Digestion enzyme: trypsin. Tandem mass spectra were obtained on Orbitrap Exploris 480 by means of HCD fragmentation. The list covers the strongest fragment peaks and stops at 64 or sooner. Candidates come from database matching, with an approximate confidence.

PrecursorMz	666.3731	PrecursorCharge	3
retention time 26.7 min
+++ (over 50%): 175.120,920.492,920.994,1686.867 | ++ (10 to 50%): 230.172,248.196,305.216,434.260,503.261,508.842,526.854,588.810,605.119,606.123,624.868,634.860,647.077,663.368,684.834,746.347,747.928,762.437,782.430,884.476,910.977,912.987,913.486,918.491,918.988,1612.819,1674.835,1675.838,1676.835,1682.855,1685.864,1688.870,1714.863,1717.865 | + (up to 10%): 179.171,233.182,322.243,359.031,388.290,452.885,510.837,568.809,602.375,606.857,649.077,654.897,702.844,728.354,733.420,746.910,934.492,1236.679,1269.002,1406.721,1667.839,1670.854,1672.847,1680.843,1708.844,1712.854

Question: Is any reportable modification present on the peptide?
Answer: Yes, specifically a TMTpro tag on the N-terminus and a TMTpro tag on K7.

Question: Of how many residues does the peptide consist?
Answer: Number of residues: 14.

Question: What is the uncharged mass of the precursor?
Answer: Using (m/z − 1.00728) × 3, the mass is 1996.097 Da.

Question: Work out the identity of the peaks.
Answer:
y1 +R: 175.120
y4 +QAE: 503.261
y7 +GGE: 746.347
y12++: 746.910
y13++ +A: 782.430
b1 +(+304.21)-E: 434.260
b4 +AGT: 663.368
b5 +V: 762.437
b8++ +GK(+304.21)G: 654.897
b10++ +GE: 747.928
intact tag: 305.216

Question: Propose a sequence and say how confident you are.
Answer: (+304.21)-EAGTVGK(+304.21)GGEQAER
Confidence: near certain

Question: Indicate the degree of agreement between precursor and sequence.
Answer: The m/z calculates to 666.3684, so the error is +7.0 ppm.

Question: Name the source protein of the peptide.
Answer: Ketosamine-3-kinase (Fn3krp, Q8K274), residues 124 to 137.